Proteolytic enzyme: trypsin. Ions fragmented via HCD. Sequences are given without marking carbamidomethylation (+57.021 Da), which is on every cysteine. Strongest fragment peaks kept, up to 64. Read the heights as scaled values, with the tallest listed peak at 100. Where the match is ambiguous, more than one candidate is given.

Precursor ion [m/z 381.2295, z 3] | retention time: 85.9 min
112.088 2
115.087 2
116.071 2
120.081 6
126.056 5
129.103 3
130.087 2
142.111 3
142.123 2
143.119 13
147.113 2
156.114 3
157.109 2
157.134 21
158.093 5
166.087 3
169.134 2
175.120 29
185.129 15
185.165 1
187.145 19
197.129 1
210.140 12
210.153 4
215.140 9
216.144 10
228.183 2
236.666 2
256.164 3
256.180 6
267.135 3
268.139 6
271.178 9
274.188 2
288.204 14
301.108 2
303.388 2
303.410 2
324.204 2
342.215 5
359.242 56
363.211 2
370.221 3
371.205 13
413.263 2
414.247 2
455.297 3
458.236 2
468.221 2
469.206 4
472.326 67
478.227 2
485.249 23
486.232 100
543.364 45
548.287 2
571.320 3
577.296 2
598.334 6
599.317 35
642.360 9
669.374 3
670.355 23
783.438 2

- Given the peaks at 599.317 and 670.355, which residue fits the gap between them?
  Between the peaks lies a gap of 71.038, matching alanine (A), for which the residue mass is 71.037.

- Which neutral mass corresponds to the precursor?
  Multiplying (m/z − 1.00728) by 3 gives a neutral mass of 1140.667 Da.

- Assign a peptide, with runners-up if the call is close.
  {"RVN(deam)DIALAIR": "98%"}

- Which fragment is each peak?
  immonium R-NH3 112.088
y1-H2O 157.109
internal IA-CO 157.134
y1-NH3 158.093
y1 175.120
internal IA 185.129
a2 228.183
y4++ 236.666
b2 256.180
y2-NH3 271.178
y2 288.204
y3-NH3 342.215
y3 359.242
b3 371.205
y4-NH3 455.297
a4 458.236
b4-H2O 468.221
b4-NH3 469.206
y4 472.326
b4 486.232
y5 543.364
a5 571.320
b5 599.317
a6 642.360
b6 670.355
b7 783.438

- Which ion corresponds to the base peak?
  The peak at m/z 486.232 is b4: the first 4 residues (RVND), charge 1+.

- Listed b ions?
  b2, b3, b4, b5, b6 and b7.

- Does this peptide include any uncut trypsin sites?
  The missed-cleavage count is 1, with no cut after R1.

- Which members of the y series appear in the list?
  y1, y2, y3, y4 and y5.